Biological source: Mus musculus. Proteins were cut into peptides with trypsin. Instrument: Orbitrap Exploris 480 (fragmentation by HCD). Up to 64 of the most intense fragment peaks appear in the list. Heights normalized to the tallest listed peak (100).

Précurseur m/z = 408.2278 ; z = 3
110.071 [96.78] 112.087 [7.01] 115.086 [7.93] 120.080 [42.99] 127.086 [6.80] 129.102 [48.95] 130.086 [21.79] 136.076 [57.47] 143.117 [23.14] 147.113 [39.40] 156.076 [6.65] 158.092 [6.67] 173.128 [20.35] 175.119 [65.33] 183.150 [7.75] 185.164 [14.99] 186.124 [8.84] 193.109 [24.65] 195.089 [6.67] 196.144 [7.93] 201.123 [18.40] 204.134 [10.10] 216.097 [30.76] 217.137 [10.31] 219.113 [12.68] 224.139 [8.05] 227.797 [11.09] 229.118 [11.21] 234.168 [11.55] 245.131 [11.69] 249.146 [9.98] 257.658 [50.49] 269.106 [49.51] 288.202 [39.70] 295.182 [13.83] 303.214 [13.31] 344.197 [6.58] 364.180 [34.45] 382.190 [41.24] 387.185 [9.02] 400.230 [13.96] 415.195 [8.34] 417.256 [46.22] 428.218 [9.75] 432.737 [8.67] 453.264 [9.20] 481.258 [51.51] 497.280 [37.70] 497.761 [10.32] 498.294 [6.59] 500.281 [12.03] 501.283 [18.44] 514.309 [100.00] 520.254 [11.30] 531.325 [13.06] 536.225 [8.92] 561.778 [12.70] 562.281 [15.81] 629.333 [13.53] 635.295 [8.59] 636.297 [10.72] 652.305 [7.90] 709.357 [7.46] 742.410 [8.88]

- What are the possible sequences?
  HMLVLDPNKR
Match confidence: 99%

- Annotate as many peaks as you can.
  y4 514.31
imm H 110.07
y1 175.12
b4 481.26
y4^2+ 257.66
b2 269.11
y3 417.26
b3 382.19
y4-NH3 497.28
b3-H2O 364.18
int LD-CO 201.12
y3-NH3 400.23
y5 629.33
y2 303.21
int ML 245.13
int LD 229.12
int ML-CO 217.14
y4-NH3^2+ 249.15
a4 453.26
imm R-NH3 112.09
y1-NH3 158.09
int MLV 344.20